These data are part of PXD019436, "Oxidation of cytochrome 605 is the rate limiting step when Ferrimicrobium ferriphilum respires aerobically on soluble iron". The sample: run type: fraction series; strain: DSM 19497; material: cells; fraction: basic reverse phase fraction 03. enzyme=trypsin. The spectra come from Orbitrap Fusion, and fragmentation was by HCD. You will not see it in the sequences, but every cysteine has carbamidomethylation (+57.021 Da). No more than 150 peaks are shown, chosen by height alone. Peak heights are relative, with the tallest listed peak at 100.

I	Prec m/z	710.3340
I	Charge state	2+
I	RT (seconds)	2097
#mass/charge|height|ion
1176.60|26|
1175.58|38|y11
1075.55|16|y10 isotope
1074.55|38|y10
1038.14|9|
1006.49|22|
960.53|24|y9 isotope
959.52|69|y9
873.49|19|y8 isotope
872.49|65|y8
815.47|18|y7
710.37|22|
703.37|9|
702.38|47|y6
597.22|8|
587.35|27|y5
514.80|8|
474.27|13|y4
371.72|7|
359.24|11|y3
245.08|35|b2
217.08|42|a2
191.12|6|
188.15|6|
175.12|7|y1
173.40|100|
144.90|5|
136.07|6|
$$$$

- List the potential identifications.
  DETDSGLDIDALR
Confidence: firm

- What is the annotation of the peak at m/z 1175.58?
  m/z: 1175.58 | Ion: y11 | Description: the last 11 residues (TDSGLDIDALR), charge 1+